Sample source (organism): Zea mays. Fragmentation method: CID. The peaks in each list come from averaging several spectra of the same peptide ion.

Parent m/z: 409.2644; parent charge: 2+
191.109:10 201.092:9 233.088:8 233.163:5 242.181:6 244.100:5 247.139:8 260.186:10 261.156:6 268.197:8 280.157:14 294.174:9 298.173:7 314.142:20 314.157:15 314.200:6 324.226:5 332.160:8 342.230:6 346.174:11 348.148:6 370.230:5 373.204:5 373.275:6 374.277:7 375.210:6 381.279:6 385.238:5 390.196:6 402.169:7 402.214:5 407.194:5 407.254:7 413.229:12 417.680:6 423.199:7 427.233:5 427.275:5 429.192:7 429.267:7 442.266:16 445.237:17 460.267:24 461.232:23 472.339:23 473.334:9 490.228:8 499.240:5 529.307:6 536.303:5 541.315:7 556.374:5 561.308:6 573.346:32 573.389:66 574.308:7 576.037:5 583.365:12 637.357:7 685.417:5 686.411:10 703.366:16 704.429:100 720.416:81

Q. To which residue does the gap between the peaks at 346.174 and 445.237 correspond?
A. The residue matching the gap of 99.063 is valine (V), residue mass 99.068.

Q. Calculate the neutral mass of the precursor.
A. (m/z − 1.00728) × 2 = 816.514 Da.

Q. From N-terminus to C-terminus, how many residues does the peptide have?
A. It contains 7 residues.

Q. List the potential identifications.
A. IMTVLLK - 98%

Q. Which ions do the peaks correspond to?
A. y(6) (704.429), y(5) (573.389), y(4) (472.339), b(4) (445.237), b(3) (346.174), y(6)-H2O (686.411), y(4) isotope (473.334), int. MTV (332.160), y(3) (373.275), y(2)-H2O (242.181), int. TVL (314.200), b(4)-H2O (427.233)

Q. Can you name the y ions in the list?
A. y3, y4, y5 and y6.